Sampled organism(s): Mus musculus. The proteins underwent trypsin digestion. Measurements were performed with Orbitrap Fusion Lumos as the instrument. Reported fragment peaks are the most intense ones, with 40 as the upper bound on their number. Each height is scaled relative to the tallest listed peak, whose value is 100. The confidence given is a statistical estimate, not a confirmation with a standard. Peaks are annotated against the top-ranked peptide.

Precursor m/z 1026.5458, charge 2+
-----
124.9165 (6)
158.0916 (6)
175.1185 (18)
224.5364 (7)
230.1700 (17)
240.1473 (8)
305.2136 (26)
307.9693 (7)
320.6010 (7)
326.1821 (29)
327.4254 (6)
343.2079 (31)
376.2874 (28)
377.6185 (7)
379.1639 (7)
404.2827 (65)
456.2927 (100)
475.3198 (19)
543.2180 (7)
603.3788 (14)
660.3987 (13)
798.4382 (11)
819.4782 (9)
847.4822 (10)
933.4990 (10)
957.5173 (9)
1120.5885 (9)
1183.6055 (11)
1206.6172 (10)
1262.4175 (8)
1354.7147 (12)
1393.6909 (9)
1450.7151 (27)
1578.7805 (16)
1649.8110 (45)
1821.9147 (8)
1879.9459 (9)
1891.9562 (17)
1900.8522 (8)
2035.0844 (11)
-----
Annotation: 175.1185 [y1], 343.2079 [y3], 456.2927 [y4], 798.4382 [y7], 1206.6172 [y11], 404.2827 [b1], 475.3198 [b2], 603.3788 [b3], 660.3987 [b4], 1183.6055 [b8], 158.0916 [y1-NH3], 326.1821 [y3-NH3], 1578.7805 [b12-H2O], 376.2874 [a1], 305.2136 [intact tag]
Candidate sequences:
1. [TMTpro]-VAQGWSYSAVQDIPAR - 99%
Calculated mass: 2051.0761 Da | Bond coverage: 10 of 15 | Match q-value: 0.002 | Source protein: Ryanodine receptor 1 (Ryr1, E9PZQ0) | Residues: 1002-1017 | Taxon: Mus musculus | Observed mass: 2051.077 Da | Residues whose order the peaks leave open: S6-S8, V10-D12, P14-A15